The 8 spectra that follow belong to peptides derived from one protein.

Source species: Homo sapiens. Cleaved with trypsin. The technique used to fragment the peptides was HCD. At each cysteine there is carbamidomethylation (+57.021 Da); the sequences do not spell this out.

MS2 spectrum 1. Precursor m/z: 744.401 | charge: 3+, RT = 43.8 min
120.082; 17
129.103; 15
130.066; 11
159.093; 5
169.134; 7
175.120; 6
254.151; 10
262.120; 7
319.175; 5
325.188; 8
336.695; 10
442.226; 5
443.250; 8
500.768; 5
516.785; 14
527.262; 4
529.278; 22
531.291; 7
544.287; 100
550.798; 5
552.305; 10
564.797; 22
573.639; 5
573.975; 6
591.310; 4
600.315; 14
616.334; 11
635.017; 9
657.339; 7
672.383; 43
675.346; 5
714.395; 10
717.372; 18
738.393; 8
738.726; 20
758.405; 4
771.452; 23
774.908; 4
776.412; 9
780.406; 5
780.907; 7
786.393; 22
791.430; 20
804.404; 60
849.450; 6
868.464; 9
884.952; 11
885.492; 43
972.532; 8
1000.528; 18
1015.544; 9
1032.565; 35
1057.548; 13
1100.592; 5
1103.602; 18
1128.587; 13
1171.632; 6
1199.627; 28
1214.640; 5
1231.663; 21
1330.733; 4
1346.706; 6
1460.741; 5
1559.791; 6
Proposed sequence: RVSTSWSPVGAAFNVKPQGSR
ID confidence: very strong, 99%
What each peak is:
| m/z | ion |
|---|---|
| 544.287 | y5 |
| 804.404 | b7 |
| 672.383 | y6 |
| 885.492 | y8 |
| 1032.565 | y9 |
| 1199.627 | b12 |
| 771.452 | y7 |
| 529.278 | b10++ |
| 786.393 | b7-H2O |
| 564.797 | b11++ |
| 1231.663 | y12 |
| 738.726 | precursor-NH3+++ |
| 717.372 | b6 |
| 1103.602 | y10 |
| 1000.528 | b9 |
| 120.082 | immonium F |
| 516.785 | y9++ |
| 600.315 | b12++ |
| 1057.548 | b10 |
| 1128.587 | b11 |
| 616.334 | y12++ |
| 254.151 | internal PVG |
| 714.395 | y14++ |
| 552.305 | y10++ |
| 336.695 | y6++ |
| 868.464 | y8-NH3 |
| 1015.544 | y9-NH3 |
| 776.412 | a7 |
| 443.250 | y8++ |
| 972.532 | a9 |
| 325.188 | internal PVGA |
| 738.393 | precursor-H2O+++ |
| 531.291 | b5 |
| 780.907 | b15++ iso1 |
| 262.120 | internal FN |
| 175.120 | y1 |
| 1171.632 | a12 |
| 442.226 | b8-H2O++ |
| 500.768 | b9++ |
| 319.175 | y3 |
| 1460.741 | b14 |
| 780.406 | b15++ |
| 1100.592 | a11 |
| 159.093 | immonium W |
| 1214.640 | y12-NH3 |
| 591.310 | b12-H2O++ |
| 1330.733 | y13 |
| 527.262 | y5-NH3 |

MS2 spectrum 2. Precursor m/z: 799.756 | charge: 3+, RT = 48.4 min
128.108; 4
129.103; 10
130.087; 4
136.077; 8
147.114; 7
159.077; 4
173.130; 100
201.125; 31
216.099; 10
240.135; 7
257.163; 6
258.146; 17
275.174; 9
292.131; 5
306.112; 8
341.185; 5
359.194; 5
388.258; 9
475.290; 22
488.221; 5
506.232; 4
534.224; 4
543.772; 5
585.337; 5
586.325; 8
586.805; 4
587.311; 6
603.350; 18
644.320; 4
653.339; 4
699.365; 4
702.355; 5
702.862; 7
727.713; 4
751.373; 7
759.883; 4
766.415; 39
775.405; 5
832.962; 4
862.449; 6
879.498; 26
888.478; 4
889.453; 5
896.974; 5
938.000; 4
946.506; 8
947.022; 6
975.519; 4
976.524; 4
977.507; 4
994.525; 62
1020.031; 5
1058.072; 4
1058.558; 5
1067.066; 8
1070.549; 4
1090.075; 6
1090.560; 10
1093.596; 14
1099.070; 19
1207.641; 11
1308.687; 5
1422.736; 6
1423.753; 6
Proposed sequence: SIGTM[+15.9949]VEKLNTNVDLYQSLQK
ID confidence: very strong, 99%
What each peak is:
| m/z | ion |
|---|---|
| 173.130 | a2 |
| 994.525 | y8 |
| 766.415 | y6 |
| 201.125 | b2 |
| 879.498 | y7 |
| 475.290 | y4 |
| 1099.070 | y19++ |
| 603.350 | y5 |
| 258.146 | b3 |
| 1093.596 | y9 |
| 1207.641 | y10 |
| 129.103 | y1-H2O |
| 1090.560 | y19-NH3++ |
| 216.099 | internal NT |
| 275.174 | y2 |
| 388.258 | y3 |
| 1067.066 | y19-CH4SO++ |
| 306.112 | internal GTM[+15.9949] |
| 136.077 | immonium Y |
| 946.506 | y16++ |
| 586.325 | y5-NH3 |
| 147.114 | y1 |
| 240.135 | b3-H2O |
| 702.862 | y12-H2O++ |
| 751.373 | b14-NH3++ |
| 1090.075 | y19-H2O++ |
| 862.449 | b8 |
| 1422.736 | y12 |
| 257.163 | y2-H2O |
| 1020.031 | y17++ |
| 889.453 | b16-NH3++ |
| 896.974 | y15++ |
| 292.131 | internal YQ |
| 359.194 | b4 |
| 1308.687 | y11 |
| 341.185 | b4-H2O |
| 488.221 | b5-H2O |
| 585.337 | y5-H2O |
| 759.883 | b14++ |
| 977.507 | y8-NH3 |
| 644.320 | b12-NH3++ |
| 976.524 | y8-H2O |
| 1070.549 | y18++ |
| 888.478 | y15-NH3++ |
| 159.077 | internal GT |
| 506.232 | b5 |
| 130.087 | y1-NH3 |
| 975.519 | b9 |
| 586.805 | b11-H2O++ |
| 938.000 | y16-NH3++ |

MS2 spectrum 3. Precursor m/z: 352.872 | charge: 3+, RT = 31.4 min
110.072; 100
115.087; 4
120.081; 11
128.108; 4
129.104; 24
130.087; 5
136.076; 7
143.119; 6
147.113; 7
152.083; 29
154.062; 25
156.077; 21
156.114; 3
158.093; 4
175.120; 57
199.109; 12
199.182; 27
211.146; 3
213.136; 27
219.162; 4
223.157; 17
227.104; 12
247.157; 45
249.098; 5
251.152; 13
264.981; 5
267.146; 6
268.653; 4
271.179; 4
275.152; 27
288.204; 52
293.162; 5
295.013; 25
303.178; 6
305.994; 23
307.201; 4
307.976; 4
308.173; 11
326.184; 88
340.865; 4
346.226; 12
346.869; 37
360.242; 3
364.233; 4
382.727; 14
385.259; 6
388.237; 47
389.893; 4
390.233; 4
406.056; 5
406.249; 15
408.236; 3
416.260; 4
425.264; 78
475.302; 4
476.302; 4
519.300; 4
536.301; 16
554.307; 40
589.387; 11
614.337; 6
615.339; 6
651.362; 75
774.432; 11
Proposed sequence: [+42.0106]-HLLPEHIR
ID confidence: very strong, 99%
What each peak is:
| m/z | ion |
|---|---|
| 110.072 | immonium H |
| 326.184 | y5++ |
| 425.264 | y3 |
| 651.362 | y5 |
| 175.120 | y1 |
| 288.204 | y2 |
| 388.237 | b3-H2O |
| 554.307 | y4 |
| 346.869 | precursor-H2O+++ |
| 152.083 | a1 |
| 213.136 | y3++ |
| 275.152 | b2-H2O |
| 223.157 | internal HI-CO |
| 536.301 | y4-H2O |
| 406.249 | b3 |
| 382.727 | y6++ |
| 251.152 | internal HI |
| 227.104 | internal PE |
| 199.109 | internal PE-CO |
| 614.337 | b5-H2O |
| 293.162 | b2 |
| 271.179 | y2-NH3 |
| 158.093 | y1-NH3 |
| 268.653 | y4-H2O++ |
| 211.146 | internal LP |
| 408.236 | y3-NH3 |

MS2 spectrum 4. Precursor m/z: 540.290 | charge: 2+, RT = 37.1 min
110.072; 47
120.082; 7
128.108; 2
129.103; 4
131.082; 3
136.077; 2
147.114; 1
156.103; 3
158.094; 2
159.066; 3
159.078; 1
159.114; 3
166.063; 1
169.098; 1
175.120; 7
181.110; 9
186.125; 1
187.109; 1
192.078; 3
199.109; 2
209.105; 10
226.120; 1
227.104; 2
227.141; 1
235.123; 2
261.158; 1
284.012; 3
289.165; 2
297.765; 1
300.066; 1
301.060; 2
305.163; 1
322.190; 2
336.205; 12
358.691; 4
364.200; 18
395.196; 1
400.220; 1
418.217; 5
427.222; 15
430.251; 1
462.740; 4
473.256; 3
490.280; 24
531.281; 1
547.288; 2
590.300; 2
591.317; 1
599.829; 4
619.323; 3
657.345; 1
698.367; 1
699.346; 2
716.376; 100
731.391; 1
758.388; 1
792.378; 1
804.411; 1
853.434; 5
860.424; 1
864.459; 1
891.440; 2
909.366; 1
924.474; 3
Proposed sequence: [+42.0106]-IAHPEPAFR
ID confidence: very strong, 99%
What each peak is:
| m/z | ion |
|---|---|
| 716.376 | y6 |
| 110.072 | immonium H |
| 490.280 | y4 |
| 364.200 | b3 |
| 427.222 | y7++ |
| 336.205 | a3 |
| 209.105 | internal AH |
| 181.110 | internal AH-CO |
| 120.082 | immonium F |
| 175.120 | y1 |
| 853.434 | y7 |
| 418.217 | y7-H2O++ |
| 358.691 | y6++ |
| 462.740 | y8++ |
| 619.323 | y5 |
| 473.256 | y4-NH3 |
| 924.474 | y8 |
| 156.103 | b1 |
| 128.108 | a1 |
| 227.104 | internal PE |
| 590.300 | b5 |
| 158.094 | y1-NH3 |
| 699.346 | y6-NH3 |
| 199.109 | internal PE-CO |
| 322.190 | y2 |
| 758.388 | b7 |
| 531.281 | precursor-H2O++ |
| 227.141 | b2 |
| 305.163 | y2-NH3 |
| 698.367 | y6-H2O |
| 395.196 | internal PEPA |
| 169.098 | internal PA |

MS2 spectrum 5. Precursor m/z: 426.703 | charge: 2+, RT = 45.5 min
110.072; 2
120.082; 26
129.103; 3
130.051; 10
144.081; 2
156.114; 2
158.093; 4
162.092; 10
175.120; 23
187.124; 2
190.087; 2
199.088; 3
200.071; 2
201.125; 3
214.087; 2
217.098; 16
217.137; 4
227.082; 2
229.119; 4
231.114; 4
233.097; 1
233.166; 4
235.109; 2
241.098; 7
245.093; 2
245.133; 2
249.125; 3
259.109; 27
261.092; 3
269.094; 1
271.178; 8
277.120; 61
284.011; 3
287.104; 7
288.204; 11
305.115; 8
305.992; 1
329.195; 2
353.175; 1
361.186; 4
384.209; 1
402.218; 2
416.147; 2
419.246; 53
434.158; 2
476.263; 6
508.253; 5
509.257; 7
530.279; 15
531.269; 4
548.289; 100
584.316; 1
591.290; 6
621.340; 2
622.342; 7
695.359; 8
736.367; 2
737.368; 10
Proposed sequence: [+42.0106]-DFEMIR
ID confidence: very strong, 99%
What each peak is:
| m/z | ion |
|---|---|
| 548.289 | y4 |
| 277.120 | a2 |
| 419.246 | y3 |
| 120.082 | immonium F |
| 175.120 | y1 |
| 530.279 | y4-H2O |
| 288.204 | y2 |
| 130.051 | a1 |
| 305.115 | b2 |
| 695.359 | y5 |
| 271.178 | y2-NH3 |
| 287.104 | b2-H2O |
| 158.093 | y1-NH3 |
| 217.137 | internal MI-CO |
| 261.092 | internal EM |
| 402.218 | y3-NH3 |
| 434.158 | b3 |
| 245.133 | internal MI |
| 416.147 | b3-H2O |
| 233.097 | internal EM-CO |

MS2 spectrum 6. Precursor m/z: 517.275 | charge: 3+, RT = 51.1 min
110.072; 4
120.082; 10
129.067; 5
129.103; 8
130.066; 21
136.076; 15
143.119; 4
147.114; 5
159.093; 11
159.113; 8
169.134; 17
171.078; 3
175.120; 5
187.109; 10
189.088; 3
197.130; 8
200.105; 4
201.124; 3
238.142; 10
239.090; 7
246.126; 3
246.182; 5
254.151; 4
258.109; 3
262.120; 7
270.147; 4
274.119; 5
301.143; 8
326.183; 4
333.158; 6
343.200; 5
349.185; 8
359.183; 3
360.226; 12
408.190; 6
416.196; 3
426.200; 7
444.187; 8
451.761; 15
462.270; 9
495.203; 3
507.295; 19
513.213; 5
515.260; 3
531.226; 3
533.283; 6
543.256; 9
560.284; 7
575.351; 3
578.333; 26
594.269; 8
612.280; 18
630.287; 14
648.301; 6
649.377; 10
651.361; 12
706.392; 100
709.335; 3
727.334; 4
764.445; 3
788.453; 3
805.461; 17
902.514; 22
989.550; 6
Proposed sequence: VSTSWSPVGAAFNVK
ID confidence: very strong, 99%
What each peak is:
| m/z | ion |
|---|---|
| 706.392 | y7 |
| 578.333 | y5 |
| 902.514 | y9 |
| 507.295 | y4 |
| 169.134 | internal PV-CO |
| 805.461 | y8 |
| 451.761 | y9++ |
| 630.287 | b6-H2O |
| 360.226 | y3 |
| 159.093 | immonium W |
| 120.082 | immonium F |
| 649.377 | y6 |
| 187.109 | b2 |
| 543.256 | b5-H2O |
| 159.113 | a2 |
| 197.130 | internal PV |
| 129.103 | y1-H2O |
| 262.120 | internal FN |
| 989.550 | y10 |
| 333.158 | internal AFN |
| 648.301 | b6 |
| 246.182 | y2 |
| 343.200 | y3-NH3 |
| 147.114 | y1 |
| 274.119 | internal SW |
| 129.067 | internal GA |
| 200.105 | internal GAA |
| 270.147 | b3-H2O |
| 254.151 | y4++ |
| 171.078 | internal ST-H2O |
| 246.126 | internal SW-CO |
| 189.088 | internal ST |

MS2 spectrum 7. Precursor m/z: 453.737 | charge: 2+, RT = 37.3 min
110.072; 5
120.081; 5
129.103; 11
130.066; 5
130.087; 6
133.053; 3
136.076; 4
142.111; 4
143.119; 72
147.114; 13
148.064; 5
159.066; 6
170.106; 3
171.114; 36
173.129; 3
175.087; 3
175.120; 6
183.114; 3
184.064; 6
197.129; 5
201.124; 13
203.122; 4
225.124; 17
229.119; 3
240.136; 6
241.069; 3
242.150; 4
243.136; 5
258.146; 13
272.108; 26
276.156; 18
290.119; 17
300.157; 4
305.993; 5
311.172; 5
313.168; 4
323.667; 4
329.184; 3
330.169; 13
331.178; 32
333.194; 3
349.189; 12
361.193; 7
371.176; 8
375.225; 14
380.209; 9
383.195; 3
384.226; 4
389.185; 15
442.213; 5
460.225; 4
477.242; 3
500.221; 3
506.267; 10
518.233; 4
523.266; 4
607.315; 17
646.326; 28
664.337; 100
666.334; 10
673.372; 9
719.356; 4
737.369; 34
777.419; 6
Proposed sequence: [+42.0106]-SIGTMVEK
ID confidence: very strong, 99%
What each peak is:
| m/z | ion |
|---|---|
| 664.337 | y6 |
| 646.326 | y6-H2O |
| 272.108 | internal GTM-H2O |
| 276.156 | y2 |
| 607.315 | y5 |
| 225.124 | b2-H2O |
| 290.119 | internal GTM |
| 389.185 | internal GTMV |
| 375.225 | y3 |
| 258.146 | y2-H2O |
| 147.114 | y1 |
| 129.103 | y1-H2O |
| 506.267 | y4 |
| 380.209 | y7-H2O++ |
| 777.419 | y7 |
| 130.087 | y1-NH3 |
| 243.136 | b2 |
| 323.667 | y6-H2O++ |
| 300.157 | b3 |
| 383.195 | b4-H2O |

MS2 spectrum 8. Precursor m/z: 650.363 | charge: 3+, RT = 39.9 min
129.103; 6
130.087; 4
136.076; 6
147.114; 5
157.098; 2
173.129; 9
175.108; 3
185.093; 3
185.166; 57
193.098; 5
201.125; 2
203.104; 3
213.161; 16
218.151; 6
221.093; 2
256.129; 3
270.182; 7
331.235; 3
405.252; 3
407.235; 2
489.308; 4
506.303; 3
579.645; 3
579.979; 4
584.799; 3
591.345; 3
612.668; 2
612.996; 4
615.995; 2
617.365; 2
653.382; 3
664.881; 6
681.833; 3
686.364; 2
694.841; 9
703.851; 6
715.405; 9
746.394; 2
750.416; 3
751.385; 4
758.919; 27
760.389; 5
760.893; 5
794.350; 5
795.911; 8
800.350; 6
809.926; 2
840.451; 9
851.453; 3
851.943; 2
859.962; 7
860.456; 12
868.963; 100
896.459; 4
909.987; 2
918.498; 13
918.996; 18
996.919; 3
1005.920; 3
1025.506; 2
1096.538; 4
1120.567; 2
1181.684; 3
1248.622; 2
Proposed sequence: LVGYSTFSHRALQGTIAK
ID confidence: very strong, 99%
What each peak is:
| m/z | ion |
|---|---|
| 868.963 | y16++ |
| 185.166 | a2 |
| 758.919 | y14++ |
| 918.996 | y17++ iso1 |
| 213.161 | b2 |
| 918.498 | y17++ |
| 860.456 | y16-NH3++ |
| 840.451 | y15++ |
| 715.405 | y13++ |
| 859.962 | y16-H2O++ |
| 270.182 | b3 |
| 218.151 | y2 |
| 136.076 | immonium Y |
| 129.103 | y1-H2O |
| 664.881 | y12++ |
| 147.114 | y1 |
| 193.098 | internal GY-CO |
| 489.308 | y5 |
| 130.087 | y1-NH3 |
| 579.979 | y16+++ iso1 |
| 579.645 | y16+++ |
| 1181.684 | y11 |
| 591.345 | y11++ |
| 331.235 | y3 |
| 809.926 | b15++ |
| 617.365 | y6 |
| 612.668 | y17+++ |
| 221.093 | internal GY |
| 157.098 | internal VG |
| 201.125 | y2-NH3 |
| 909.987 | y17-NH3++ |

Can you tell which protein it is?
Mitochondrial intermediate peptidase (MIPEP, Q99797).

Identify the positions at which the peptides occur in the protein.
RVSTSWSPVGAAFNVKPQGSR (35-55), VSTSWSPVGAAFNVK (36-50), IAHPEPAFR (127-135), SIGTMVEK (144-151), SIGTMVEKLNTNVDLYQSLQK (144-164), HLLPEHIR (232-239), LVGYSTFSHRALQGTIAK (295-312), DFEMIR (335-340).

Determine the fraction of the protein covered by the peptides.
Sequence coverage: 83/713 residues, 12%.